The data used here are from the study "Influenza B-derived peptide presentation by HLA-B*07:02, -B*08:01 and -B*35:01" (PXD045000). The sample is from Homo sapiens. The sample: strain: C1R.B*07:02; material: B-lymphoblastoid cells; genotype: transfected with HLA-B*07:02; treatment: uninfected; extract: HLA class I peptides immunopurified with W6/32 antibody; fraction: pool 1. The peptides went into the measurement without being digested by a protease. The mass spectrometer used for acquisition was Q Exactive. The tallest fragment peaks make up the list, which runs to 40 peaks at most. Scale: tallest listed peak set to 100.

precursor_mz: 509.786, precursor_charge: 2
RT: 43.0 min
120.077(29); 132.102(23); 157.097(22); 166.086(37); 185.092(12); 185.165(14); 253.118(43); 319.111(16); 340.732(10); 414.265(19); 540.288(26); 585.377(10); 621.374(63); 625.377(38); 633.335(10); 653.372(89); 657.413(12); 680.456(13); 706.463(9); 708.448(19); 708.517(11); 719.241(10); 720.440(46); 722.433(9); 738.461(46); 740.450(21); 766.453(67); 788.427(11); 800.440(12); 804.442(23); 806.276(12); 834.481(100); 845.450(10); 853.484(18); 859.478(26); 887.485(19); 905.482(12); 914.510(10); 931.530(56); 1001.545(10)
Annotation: {"y1": 132.102, "y5": 621.374, "y6": 720.440, "y7": 834.481, "y8": 931.530, "b2": 185.092, "y8-NH3": 914.510, "a2": 157.097}
Ranked matches:
1. SPNVYRGLL - almost certain
Formula: C46H75N13O13 | Calculated mass: 1017.5607 Da | Share of listed intensity explained: 32% | Protein's organism: Homo sapiens | Measured neutral mass: 1017.557 Da